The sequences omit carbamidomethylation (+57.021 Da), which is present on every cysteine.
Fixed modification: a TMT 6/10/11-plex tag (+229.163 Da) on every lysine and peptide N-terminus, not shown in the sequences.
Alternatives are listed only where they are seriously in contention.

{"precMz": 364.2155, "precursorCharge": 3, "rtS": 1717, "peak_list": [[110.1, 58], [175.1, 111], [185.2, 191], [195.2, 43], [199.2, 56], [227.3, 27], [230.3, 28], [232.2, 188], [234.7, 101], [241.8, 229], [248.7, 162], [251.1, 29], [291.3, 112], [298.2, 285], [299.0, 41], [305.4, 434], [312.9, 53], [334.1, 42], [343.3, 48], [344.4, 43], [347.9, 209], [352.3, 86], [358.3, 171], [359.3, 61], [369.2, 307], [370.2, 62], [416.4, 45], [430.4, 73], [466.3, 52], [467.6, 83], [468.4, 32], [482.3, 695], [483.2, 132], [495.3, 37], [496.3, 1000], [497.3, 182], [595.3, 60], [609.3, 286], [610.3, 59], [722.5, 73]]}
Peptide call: EHIIHGR
Reliability: 99%
Runners-up: none in contention
Calculated monoisotopic mass: 1089.6246 Da
Matched intensity: 78%
Cleavages seen: 6 of 6
Neutral mass: 1089.625 Da
Interpreted peaks:
m/z 110.1: immonium H
m/z 175.1: y(1)
m/z 185.2: y(3)²⁺
m/z 232.2: y(2)
m/z 241.8: y(4)²⁺
m/z 248.7: b(2)²⁺
m/z 298.2: y(5)²⁺
m/z 305.4: b(3)²⁺
m/z 359.3: b(1)
m/z 369.2: y(3)
m/z 370.2: y(3) isotope
m/z 430.4: b(5)²⁺
m/z 482.3: y(4)
m/z 483.2: y(4) isotope
m/z 496.3: b(2)
m/z 497.3: b(2) isotope
m/z 595.3: y(5)
m/z 609.3: b(3)
m/z 610.3: b(3) isotope
m/z 722.5: b(4)

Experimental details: The biological material was derived from Paratrimastix pyriformis. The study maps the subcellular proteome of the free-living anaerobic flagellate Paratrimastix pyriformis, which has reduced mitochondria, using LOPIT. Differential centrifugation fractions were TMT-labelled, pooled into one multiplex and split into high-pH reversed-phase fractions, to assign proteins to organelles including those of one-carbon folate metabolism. Sample conditions: material: cells; tmt channels: differential centrifugation subcellular fractions (LOPIT). Enzymatic digestion was performed using trypsin. Mass spectrometer Orbitrap Fusion, fragmentation CID. Low-resolution MS/MS; allow 0.5 m/z on fragment masses.